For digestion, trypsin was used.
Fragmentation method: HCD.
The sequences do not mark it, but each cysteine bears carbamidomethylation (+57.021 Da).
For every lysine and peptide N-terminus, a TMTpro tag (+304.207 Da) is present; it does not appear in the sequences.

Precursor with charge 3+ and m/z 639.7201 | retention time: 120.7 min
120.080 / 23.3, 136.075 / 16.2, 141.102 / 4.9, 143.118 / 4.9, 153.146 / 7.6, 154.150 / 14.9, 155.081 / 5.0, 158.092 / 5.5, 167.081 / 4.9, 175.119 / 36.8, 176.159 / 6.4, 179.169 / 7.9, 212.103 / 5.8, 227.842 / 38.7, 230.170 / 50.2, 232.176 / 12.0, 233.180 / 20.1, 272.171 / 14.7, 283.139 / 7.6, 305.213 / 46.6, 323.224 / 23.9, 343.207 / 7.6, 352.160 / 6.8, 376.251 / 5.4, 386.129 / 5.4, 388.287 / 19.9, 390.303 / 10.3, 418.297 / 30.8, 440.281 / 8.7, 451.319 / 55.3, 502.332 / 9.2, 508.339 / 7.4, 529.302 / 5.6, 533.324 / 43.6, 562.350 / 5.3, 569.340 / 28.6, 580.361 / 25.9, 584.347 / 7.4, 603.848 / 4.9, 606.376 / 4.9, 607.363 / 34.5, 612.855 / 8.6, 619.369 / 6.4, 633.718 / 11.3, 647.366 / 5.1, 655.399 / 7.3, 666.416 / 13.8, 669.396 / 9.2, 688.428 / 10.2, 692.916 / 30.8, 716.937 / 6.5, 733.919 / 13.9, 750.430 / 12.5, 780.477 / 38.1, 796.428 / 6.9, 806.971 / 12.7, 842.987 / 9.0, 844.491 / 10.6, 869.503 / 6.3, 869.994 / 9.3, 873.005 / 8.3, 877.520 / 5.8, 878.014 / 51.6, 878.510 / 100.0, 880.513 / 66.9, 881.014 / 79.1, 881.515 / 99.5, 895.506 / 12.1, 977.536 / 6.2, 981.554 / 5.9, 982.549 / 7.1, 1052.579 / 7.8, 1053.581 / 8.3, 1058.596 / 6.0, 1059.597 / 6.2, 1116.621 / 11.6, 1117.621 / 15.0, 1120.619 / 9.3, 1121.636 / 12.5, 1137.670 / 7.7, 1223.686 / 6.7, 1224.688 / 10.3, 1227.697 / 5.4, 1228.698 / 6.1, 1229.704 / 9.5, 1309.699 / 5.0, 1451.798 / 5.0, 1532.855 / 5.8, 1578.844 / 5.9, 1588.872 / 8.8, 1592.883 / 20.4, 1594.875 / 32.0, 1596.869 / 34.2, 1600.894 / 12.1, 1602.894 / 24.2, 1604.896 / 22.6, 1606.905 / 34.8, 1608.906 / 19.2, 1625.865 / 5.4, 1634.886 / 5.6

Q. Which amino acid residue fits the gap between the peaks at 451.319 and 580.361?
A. Difference 129.042, in line with glutamate (E) (residue mass 129.043).

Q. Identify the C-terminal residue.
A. Lysine, K.

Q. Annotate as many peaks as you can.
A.
451.319: y1
580.361: y2
780.477: y4
895.506: y5
692.916: y7 2+
750.430: y8 2+
418.297: b1
533.324: b2
1137.670: b5
569.340: b5 2+
612.855: b6 2+
669.396: b7 2+
733.919: b8 2+
655.399: y6-H2O 2+
603.848: b6-H2O 2+
390.303: a1
562.350: a3
633.718: prec-H2O 3+
305.213: tag ion

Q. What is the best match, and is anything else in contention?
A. IN(+0.98)GKDSIEK, 0.99